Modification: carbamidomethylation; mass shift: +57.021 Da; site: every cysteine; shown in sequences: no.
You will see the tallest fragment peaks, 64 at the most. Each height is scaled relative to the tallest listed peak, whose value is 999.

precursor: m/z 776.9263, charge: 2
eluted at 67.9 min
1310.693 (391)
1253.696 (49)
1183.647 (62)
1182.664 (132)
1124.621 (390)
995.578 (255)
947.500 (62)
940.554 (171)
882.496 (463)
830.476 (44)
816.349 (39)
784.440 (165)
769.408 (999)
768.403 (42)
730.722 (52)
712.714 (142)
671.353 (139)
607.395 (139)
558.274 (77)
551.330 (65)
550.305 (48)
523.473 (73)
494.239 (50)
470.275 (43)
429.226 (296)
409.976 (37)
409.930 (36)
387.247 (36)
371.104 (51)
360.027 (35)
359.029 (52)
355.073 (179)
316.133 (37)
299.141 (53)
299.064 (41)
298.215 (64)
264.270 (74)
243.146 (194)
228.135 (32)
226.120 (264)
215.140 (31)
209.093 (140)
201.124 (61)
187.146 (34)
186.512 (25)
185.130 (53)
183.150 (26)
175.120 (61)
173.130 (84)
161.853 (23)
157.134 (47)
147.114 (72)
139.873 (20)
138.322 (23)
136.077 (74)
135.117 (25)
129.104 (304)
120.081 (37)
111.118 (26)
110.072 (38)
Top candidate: NKWEILPAMPTPR
Conf.: confident, 99%
Modifications: none
Calculated monoisotopic mass: 1551.8232 Da
Protein: Kelch domain-containing protein 8A (KLHDC8A, Q8IYD2)
Neutral mass: 1551.838 Da
Peaks accounted for: 175.12 is y1 | 470.28 is y4 | 769.41 is y7 | 882.50 is y8 | 995.58 is y9 | 1124.62 is y10 | 1310.69 is y11 | 243.15 is b2 | 429.23 is b3 | 558.27 is b4 | 671.35 is b5 | 784.44 is b6 | 226.12 is b2-17 | 316.13 is int WE

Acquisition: The sample is from Homo sapiens. Cleaved with trypsin. MS/MS fragmentation: HCD.